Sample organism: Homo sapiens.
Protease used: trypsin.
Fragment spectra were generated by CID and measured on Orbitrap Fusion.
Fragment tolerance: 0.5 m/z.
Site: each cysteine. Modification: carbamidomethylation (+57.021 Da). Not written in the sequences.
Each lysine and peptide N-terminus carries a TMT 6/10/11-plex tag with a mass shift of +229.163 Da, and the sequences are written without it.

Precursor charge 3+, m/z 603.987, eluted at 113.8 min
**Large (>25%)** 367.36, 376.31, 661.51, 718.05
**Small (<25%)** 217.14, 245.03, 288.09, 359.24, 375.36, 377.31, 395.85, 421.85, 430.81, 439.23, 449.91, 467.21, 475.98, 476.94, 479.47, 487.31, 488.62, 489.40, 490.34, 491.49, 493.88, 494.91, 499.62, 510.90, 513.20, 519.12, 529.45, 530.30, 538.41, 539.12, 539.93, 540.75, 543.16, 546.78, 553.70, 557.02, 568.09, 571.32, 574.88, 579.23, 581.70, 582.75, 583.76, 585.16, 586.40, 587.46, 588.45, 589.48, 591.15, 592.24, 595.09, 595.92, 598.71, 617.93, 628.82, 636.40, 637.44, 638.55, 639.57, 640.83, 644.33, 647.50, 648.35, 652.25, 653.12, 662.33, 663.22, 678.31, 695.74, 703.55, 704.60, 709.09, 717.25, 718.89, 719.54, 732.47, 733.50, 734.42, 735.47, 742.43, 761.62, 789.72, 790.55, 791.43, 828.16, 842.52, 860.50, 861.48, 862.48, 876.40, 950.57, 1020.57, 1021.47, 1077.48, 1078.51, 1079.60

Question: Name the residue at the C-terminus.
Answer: K = lysine.

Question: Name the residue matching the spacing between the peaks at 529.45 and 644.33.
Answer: Measured gap 114.88 versus residue mass 115.03: a match to aspartate (D).

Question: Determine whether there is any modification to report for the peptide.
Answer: None.

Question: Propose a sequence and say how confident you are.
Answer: {"EGIDSECGPFIK": "99%"}

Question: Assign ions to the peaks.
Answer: y1 376.31 | y2 489.40 | y3 636.40 | y4 733.50 | y4++ 367.36 | y5 790.55 | y5++ 395.85 | y6 950.57 | y6++ 475.98 | b3 529.45 | b4 644.33 | b6 860.50 | b7 1020.57 | b8 1077.48 | b10++ 661.51 | b11++ 718.05 | y1 isotope 377.31 | y2 isotope 490.34 | y4 isotope 734.42 | y5 isotope 791.43 | b6 isotope 861.48 | b7 isotope 1021.47 | b8 isotope 1078.51